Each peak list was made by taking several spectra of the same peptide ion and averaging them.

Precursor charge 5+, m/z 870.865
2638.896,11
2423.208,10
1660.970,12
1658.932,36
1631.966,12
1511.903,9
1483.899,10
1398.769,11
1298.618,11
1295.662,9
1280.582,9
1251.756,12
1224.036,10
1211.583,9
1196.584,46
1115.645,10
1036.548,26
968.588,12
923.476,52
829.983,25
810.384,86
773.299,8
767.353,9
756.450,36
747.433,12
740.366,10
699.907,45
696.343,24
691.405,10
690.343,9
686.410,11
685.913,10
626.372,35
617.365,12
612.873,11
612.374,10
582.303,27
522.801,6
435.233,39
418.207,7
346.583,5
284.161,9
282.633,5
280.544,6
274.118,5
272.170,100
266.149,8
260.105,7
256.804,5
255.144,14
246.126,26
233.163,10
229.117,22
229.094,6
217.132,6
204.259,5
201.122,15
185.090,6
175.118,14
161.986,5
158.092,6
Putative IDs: {"VEIKRTVAAPSVFIFPPSDEQLKSGTASVVC(+57.02)LLNNFYPR": "90%"}
Molecular formula: C198H313N51O57S | Explained intensity: 77% | Residues the ladder does not order: V1-E2, I3-A9, P10-V12, P16-V29
Annotated peaks:
158.092 → y1-NH3
175.118 → y1
185.090 → internal-PS
201.122 → a2
229.094 → internal-NN
229.117 → b2
246.126 → internal-C(+57.02)L-CO
255.144 → y2-NH3
260.105 → internal-VC(+57.02)
266.149 → internal-PSV-H2O
272.170 → y2
274.118 → internal-C(+57.02)L
284.161 → internal-PSV
418.207 → y3-NH3
435.233 → y3
582.303 → y4
617.365 → b12-H2O^2
626.372 → b12^2
691.405 → b13-NH3^2
696.343 → y5
699.907 → b13^2
747.433 → b14-H2O^2
756.450 → b14^2
810.384 → y6
829.983 → b15^2
923.476 → y7
968.588 → b9
1036.548 → y8
1196.584 → y9
1251.756 → b12
1295.662 → y10
1483.899 → a14
1511.903 → b14
1658.932 → b15

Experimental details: These are HCD spectra.